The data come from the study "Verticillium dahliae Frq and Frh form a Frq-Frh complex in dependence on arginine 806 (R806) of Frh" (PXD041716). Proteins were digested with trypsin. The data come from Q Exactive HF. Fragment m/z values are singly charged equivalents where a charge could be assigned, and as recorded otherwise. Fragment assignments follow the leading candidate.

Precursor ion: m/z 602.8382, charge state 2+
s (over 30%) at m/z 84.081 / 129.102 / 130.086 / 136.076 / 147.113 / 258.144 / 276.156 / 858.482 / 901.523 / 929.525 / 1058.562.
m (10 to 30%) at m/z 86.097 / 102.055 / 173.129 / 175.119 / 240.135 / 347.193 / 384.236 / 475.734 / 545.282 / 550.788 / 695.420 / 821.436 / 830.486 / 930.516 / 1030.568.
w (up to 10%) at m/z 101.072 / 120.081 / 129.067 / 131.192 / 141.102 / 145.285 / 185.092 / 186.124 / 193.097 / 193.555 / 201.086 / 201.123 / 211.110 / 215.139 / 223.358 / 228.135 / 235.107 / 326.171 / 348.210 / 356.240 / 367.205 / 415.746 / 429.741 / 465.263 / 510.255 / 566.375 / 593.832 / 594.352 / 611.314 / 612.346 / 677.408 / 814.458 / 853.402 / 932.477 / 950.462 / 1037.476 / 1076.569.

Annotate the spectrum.
147.113 = y(1); 276.156 = y(2); 347.193 = y(3); 510.255 = y(4); 821.436 = y(7); 228.135 = b(2); 384.236 = b(3); 695.420 = b(6); 348.210 = b(6)²⁺; 858.482 = b(7); 429.741 = b(7)²⁺; 929.525 = b(8); 465.263 = b(8)²⁺; 1058.562 = b(9); 129.102 = y(1)-H2O; 130.086 = y(1)-NH3; 258.144 = y(2)-H2O; 211.110 = b(2)-NH3; 367.205 = b(3)-NH3; 677.408 = b(6)-H2O; 356.240 = a(3); 830.486 = a(7); 901.523 = a(8); 1030.568 = a(9); 593.832 = precursor-H2O²⁺; 201.086 = int. AE; 215.139 = int. LT; 235.107 = int. YA; 84.081 = imm(K-NH3); 86.097 = imm(L/I); 102.055 = imm(E); 136.076 = imm(Y)

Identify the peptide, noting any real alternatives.
LNRPLTYAEK
How sure: high

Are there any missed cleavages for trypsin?
None present.

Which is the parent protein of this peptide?
Aconitate hydratase, mitochondrial (VDGE_02332, A0A444RLH1), residues 67 to 76 (not unique: other genes encoding it, 1).

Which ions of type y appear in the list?
y1, y2, y3, y4 and y7.

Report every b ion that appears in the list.
b2, b3, b6, b7, b8 and b9.